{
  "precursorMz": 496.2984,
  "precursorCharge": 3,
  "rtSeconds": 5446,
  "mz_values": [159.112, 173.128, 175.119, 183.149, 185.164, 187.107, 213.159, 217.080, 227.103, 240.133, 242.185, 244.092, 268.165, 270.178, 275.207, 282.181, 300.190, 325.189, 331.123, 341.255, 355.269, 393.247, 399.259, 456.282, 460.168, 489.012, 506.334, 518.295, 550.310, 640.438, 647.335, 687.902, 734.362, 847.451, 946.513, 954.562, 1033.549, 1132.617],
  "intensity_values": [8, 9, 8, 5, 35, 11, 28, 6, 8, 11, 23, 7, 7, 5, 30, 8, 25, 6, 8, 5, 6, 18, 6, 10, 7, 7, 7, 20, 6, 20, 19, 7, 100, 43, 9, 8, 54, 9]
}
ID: VK[Methyl]IATLLSENEKK
Chance of being right: 90%
Theoretical neutral mass: 1485.8766 Da
Precursor mass error: -2.2 ppm
Explained intensity: 50%
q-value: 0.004
Observed mass: 1485.873 Da
Peaks accounted for: 734.36 = y6; 847.45 = y7; 275.21 = y2; 242.19 = b2; 518.30 = y4; 640.44 = b6; 647.34 = y5; 1132.62 = y10; 331.12 = internal SEN; 244.09 = internal EN; 460.17 = internal SENE; 217.08 = internal SE; 399.26 = internal IATL; 355.27 = b3

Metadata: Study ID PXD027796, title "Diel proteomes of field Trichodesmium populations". Experimental condition: organism: Trichodesmium; material: colonies of mixed morphology; setting: open ocean surface, subtropical Atlantic; extract: SDS protein extract, tryptic digest. Proteolytic enzyme: trypsin. Acquisition was done on Q Exactive HF.